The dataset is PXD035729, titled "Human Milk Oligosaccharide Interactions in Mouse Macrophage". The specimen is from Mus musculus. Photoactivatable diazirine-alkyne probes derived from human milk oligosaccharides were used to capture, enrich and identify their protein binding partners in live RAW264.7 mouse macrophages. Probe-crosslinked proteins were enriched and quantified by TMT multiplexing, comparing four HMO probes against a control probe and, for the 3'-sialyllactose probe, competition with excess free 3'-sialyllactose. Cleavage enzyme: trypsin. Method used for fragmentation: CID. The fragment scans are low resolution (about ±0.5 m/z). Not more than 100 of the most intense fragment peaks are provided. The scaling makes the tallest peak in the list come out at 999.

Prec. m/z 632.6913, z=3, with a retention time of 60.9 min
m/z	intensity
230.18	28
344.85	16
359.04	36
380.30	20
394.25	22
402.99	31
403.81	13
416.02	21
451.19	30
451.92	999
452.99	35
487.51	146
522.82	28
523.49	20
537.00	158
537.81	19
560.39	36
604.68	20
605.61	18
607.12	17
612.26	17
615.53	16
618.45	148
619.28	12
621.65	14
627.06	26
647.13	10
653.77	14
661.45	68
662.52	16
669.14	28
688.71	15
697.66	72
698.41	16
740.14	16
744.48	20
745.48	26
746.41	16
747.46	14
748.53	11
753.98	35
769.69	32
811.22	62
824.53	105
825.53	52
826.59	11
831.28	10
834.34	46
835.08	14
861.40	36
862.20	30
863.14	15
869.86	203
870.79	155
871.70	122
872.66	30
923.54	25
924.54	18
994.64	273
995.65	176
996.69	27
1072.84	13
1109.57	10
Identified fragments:
359.04: b2(2+)
394.25: b3(2+)
451.92: b4(2+)
487.51: b5(2+)
537.00: b6(2+)
560.39: y5
618.45: b7(2+)
661.45: y6
662.52: y6+i
669.14: b8(2+)
697.66: b9(2+)
753.98: b10(2+)
811.22: b11(2+)
824.53: y7
825.53: y7+i
923.54: y8
924.54: y8+i
994.64: y9
995.65: y9+i
Rank 1: [+229.1629]-EK[+229.1629]ADAVYTGLNTR - 0.99
Chemical formula: C77[13C]8H140N20[15N]2O26
Mass error: +0.1 ppm
Bond coverage: 10 of 12
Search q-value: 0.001
From protein: High affinity immunoglobulin epsilon receptor subunit gamma (Fcer1g, P20491)
Residues: 59-71
Measured neutral mass: 1895.052 Da
Residues whose order the peaks leave open: E1-K2, T12-R13